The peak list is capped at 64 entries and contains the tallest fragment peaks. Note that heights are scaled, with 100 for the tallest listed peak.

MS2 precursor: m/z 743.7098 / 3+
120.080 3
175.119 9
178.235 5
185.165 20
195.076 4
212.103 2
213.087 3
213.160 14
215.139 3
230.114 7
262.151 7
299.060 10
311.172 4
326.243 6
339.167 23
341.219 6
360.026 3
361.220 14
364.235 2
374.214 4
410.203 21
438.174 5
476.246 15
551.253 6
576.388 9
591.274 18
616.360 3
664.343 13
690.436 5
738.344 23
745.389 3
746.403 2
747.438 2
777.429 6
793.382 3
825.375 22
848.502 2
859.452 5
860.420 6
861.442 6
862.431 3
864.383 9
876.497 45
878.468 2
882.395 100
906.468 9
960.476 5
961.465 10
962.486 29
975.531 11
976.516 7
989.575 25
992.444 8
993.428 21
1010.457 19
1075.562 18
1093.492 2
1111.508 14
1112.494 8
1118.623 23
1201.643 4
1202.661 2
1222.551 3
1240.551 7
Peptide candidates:
1) VIILHNGEIETQGSFDDVSR (0.99)
Theoretical neutral mass: 2228.1073 Da | Mass error: +0.1 ppm | Share of listed intensity explained: 65% | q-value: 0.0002 | From protein: Probable multidrug resistance-associated protein lethal(2)03659 (LOC113493522, A0A7E5VGA4) | Residues: 622-641 | Species: Trichoplusia ni | Neutral mass: 2228.108 Da | Stretches of unproven order: V1-I2, L4-H5, G7-E8
Peak annotations: 120.080 is Imm-F | 175.119 is y1 | 185.165 is a2 | 213.160 is b2 | 230.114 is y4-NH3^2 | 262.151 is y2 | 326.243 is b3 | 361.220 is y3 | 364.235 is int ILH | 438.174 is int HNGE | 476.246 is y4 | 576.388 is b5 | 591.274 is y5 | 690.436 is b6 | 738.344 is y6 | 746.403 is b14^2 | 825.375 is y7 | 848.502 is a8 | 864.383 is y8-H2O | 876.497 is b8 | 882.395 is y8 | 989.575 is b9 | 992.444 is y9-H2O | 993.428 is y9-NH3 | 1010.457 is y9 | 1093.492 is y10-H2O | 1111.508 is y10 | 1118.623 is b10 | 1222.551 is y11-H2O | 1240.551 is y11

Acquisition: The study covers Spodoptera frugiperda and Trichoplusia ni. Experimental condition: strain: High Five; material: cells; extract: tryptic peptides, high pH reversed-phase prefractionated; method: MaxQuant Andromeda peak list, HCD FTMS. Enzyme used for proteolysis: trypsin. Fragment m/z values are singly charged equivalents where a charge could be assigned, and as recorded otherwise.